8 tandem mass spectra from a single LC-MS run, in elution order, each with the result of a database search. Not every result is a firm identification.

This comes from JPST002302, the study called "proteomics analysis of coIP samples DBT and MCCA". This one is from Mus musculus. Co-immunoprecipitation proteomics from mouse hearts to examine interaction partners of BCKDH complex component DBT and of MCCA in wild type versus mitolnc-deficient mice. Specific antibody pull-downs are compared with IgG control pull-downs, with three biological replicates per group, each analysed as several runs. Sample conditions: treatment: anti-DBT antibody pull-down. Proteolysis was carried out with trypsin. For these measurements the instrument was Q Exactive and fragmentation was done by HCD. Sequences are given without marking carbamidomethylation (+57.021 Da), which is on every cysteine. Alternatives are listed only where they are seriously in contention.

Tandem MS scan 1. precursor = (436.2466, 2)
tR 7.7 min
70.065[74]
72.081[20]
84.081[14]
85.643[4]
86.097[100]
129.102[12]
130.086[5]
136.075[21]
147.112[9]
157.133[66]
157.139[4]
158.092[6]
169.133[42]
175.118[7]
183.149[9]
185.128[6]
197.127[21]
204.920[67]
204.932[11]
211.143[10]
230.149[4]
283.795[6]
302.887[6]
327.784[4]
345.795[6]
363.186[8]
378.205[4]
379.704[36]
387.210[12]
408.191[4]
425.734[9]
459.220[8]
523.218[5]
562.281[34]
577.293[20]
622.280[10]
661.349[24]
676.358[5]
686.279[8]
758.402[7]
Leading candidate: LPVAQSQ[Deamidated]K
Match confidence: 95%
Next best: none
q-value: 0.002
Measured neutral mass: 870.479 Da
Residues whose order the peaks leave open: A4-Q5, S6-Q7
Fragment annotation: 147.11 y1+, 363.19 y3+, 562.28 y5+, 661.35 y6+, 758.40 y7+, 379.70 y7++, 211.14 b2+, 129.10 y1-H2O+, 130.09 y1-NH3+, 183.15 a2+, 169.13 int. PV-CO, 197.13 int. PV, 70.07 P immonium, 72.08 V immonium, 84.08 K-NH3 immonium, 86.10 L/I immonium

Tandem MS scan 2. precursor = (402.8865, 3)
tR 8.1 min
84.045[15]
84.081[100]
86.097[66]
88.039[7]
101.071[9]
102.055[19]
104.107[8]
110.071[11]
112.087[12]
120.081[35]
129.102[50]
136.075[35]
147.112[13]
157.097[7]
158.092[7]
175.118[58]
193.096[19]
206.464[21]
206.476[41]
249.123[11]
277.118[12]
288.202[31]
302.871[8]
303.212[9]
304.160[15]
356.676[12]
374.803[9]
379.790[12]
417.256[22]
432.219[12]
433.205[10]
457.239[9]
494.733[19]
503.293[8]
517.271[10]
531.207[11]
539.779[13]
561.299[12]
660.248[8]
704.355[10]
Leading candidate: KFEQLKQ[Deamidated]ER
Match confidence: 95%
Next best: none
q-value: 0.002
Measured neutral mass: 1205.638 Da
Residues whose order the peaks leave open: F2-L5
Fragment annotation: 175.12 y1+, 304.16 y2+, 433.21 y3+, 561.30 y4+, 539.78 y8++, 158.09 y1-NH3+, 457.24 y7-H2O++, 84.05 E-H2O immonium, 84.08 K-NH3 immonium, 86.10 L/I immonium, 101.07 Q immonium, 102.06 E immonium, 112.09 R-NH3 immonium, 120.08 F immonium

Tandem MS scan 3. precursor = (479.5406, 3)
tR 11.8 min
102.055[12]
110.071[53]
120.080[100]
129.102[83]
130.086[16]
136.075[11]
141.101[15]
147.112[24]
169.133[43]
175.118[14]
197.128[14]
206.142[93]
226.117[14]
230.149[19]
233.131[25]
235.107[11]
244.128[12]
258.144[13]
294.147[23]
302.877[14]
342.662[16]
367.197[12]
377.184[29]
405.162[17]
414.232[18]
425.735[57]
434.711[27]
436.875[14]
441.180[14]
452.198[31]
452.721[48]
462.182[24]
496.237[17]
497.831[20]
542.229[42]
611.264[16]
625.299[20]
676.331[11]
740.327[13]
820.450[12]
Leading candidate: M[Oxidation]LDKEDFTMM[Dioxidation]K
Match confidence: 25%
Next best: M[Oxidation]LDKEDFTM[Dioxidation]MK, probability 15%
Too few site-determining ions to place the modification firmly.
Measured neutral mass: 1435.600 Da
Fragment annotation (best match): 147.11 y1+, 441.18 y3+, 542.23 y4+, 129.10 y1-H2O+, 130.09 y1-NH3+, 197.13 b2-CH4SO+, 233.13 a2+, 102.06 E immonium, 120.08 F immonium

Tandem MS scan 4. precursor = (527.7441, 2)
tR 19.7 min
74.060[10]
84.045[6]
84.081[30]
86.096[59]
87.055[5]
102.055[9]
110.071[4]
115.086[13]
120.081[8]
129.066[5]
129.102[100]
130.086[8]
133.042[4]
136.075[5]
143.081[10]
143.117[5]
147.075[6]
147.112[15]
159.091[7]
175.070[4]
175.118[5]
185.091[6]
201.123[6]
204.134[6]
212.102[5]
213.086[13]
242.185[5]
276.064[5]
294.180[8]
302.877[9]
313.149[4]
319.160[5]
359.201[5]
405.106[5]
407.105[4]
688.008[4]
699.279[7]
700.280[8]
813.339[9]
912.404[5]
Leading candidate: AAVEW[Dioxidation]FDGK
Match confidence: 85%
Next best: none
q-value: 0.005
Measured neutral mass: 1053.474 Da
Residues whose order the peaks leave open: E4-F6
Fragment annotation: 147.11 y1+, 204.13 y2+, 319.16 y3+, 813.34 y6+, 912.40 y7+, 143.08 b2+, 129.10 y1-H2O+, 130.09 y1-NH3+, 115.09 a2+, 84.05 E-H2O immonium, 84.08 K-NH3 immonium, 102.06 E immonium, 120.08 F immonium, 159.09 W immonium

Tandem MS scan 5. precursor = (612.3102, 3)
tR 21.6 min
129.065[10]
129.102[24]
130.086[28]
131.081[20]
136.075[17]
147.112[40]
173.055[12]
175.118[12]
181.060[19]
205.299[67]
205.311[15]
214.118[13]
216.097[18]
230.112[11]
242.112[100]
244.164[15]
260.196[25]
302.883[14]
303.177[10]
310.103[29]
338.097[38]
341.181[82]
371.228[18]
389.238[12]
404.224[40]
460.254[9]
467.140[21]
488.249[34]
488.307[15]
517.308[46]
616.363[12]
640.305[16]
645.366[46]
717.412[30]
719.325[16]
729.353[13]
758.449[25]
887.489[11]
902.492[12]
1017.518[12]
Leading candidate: [Delta:H(2)C(2)]-SQVFSTAADGQTQVEIK
Match confidence: 85%
Next best: none
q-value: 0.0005
Measured neutral mass: 1833.909 Da
Residues whose order the peaks leave open: S1-Q2, S5-A8, G10-Q11
Fragment annotation: 147.11 y1+, 260.20 y2+, 389.24 y3+, 488.31 y4+, 616.36 y5+, 717.41 y6+, 902.49 y8+, 1017.52 y9+, 242.11 b2+, 341.18 b3+, 488.25 b4+, 129.10 y1-H2O+, 130.09 y1-NH3+, 371.23 y3-H2O+, 729.35 b7-H2O+, 214.12 a2+, 460.25 a4+, 173.06 int. DG, 230.11 int. QT

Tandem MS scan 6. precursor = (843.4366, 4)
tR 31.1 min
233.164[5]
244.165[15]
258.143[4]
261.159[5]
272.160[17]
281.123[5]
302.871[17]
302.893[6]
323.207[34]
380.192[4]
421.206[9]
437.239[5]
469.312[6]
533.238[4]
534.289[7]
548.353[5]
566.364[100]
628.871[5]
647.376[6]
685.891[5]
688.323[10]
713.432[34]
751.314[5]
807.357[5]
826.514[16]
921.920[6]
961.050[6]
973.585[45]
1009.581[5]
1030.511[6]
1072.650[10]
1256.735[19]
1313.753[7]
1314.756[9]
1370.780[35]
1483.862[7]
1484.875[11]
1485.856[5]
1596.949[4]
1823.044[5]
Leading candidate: YDKLTVPDDM[Oxidation]AANCIYLNIPSKGHVLLHR isolated at M+1
Match confidence: 55%
Next best: none
Measured neutral mass: 3369.717 Da (M+1 peak)
Fragment annotation: 1256.74 y11+, 628.87 y11++, 1370.78 y12+, 685.89 y12++, 1483.86 y13+, 261.16 y4-NH3++, 1484.88 y13+ M+1

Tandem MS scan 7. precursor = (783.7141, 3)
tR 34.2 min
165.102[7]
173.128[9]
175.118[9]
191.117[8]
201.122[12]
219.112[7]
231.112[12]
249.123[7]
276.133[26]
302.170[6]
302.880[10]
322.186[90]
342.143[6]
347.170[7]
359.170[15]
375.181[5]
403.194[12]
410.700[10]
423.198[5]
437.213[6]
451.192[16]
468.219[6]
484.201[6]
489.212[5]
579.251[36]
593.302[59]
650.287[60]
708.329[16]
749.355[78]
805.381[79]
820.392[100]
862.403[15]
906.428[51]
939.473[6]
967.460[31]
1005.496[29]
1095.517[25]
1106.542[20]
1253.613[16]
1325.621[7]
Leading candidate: [Carbamyl]-AEAHQAVAFQFTVTPDGVDFR
Match confidence: 50%
Next best: none
Measured neutral mass: 2348.120 Da
Fragment annotation: 175.12 y1+, 322.19 y2+, 437.21 y3+, 219.11 y3++, 593.30 y5+, 708.33 y6+, 805.38 y7+, 403.19 y7++, 906.43 y8+, 1005.50 y9+, 1106.54 y10+, 1253.61 y11+, 173.13 int. TV-CO, 201.12 int. TV, 231.11 int. FT-H2O, 249.12 int. FT, 276.13 int. FQ, 302.17 int. TVT, 347.17 int. AFQ, 423.20 int. FQF, 484.20 int. PDGVD

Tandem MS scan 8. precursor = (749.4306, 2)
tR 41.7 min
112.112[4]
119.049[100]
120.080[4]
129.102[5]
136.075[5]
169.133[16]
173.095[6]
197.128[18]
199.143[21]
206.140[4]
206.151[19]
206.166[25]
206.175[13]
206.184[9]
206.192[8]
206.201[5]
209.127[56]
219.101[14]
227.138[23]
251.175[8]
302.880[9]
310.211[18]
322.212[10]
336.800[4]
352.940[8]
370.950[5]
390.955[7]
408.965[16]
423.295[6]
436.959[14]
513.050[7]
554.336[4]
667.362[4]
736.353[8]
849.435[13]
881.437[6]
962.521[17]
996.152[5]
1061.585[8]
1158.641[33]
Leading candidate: [Delta:H(2)C(2)]-ISLPVILMDETLK
Match confidence: 85%
Next best: none
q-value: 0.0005
Measured neutral mass: 1496.847 Da
Residues whose order the peaks leave open: I1-S2, M8-K13
Fragment annotation: 736.35 y6+, 849.44 y7+, 962.52 y8+, 1061.59 y9+, 1158.64 y10+, 227.14 b2+, 129.10 y1-H2O+, 209.13 b2-H2O+, 322.21 b3-H2O+, 112.11 a1+, 199.14 a2+, 310.21 int. LPV, 423.30 int. LPVI, 554.34 int. PVILM